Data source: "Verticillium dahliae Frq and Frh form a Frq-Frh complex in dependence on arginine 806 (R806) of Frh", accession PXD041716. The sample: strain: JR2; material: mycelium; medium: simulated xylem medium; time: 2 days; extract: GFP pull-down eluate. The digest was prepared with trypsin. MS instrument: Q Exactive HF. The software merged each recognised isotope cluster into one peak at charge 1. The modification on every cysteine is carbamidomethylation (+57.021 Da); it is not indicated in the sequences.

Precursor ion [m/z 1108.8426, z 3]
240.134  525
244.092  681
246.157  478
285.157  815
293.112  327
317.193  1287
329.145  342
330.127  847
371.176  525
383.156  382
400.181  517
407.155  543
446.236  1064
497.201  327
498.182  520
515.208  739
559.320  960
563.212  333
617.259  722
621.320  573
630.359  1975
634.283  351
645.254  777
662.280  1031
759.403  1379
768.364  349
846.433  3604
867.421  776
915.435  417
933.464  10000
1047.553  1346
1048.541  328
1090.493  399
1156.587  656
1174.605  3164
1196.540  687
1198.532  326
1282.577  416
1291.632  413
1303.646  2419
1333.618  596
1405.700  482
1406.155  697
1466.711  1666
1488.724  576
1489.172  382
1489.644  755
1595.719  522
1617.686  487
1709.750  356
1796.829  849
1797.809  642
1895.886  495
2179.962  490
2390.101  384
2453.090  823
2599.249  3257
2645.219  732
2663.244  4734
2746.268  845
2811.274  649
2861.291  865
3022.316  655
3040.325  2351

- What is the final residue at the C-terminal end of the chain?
  Arginine (R).

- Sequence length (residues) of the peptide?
  29 amino acid residues.

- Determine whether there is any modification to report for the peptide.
  Yes; oxidation on M12.

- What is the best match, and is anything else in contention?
  ANVDDFPLCIHM(ox)VSNEYEQLSSEALEAAR [0.99]

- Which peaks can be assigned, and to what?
  246.16	y2
317.19	y3
446.24	y4
559.32	y5
630.36	y6
759.40	y7
846.43	y8
933.46	y9
1174.61	y11
1303.65	y12
1466.71	y13
1796.83	y16
1895.89	y17
2179.96	y19
1090.49	y19²⁺
2453.09	y21
2663.24	y23
3040.33	y26
285.16	b3
400.18	b4
515.21	b5
662.28	b6
1282.58	b11
1196.54	b20²⁺
915.44	y9-H2O
1156.59	y11-H2O
2599.25	y23-CH4SO
2645.22	y23-H2O
3022.32	y26-H2O
383.16	b4-NH3
497.20	b5-H2O
498.18	b5-NH3
645.25	b6-NH3
2861.29	b25-H2O
634.28	a6
244.09	internal NE
293.11	internal EY
329.15	internal NVD
330.13	internal VDD
371.18	internal PLC
407.16	internal NEY
621.32	internal PLCIH

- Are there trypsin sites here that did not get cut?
  None were missed.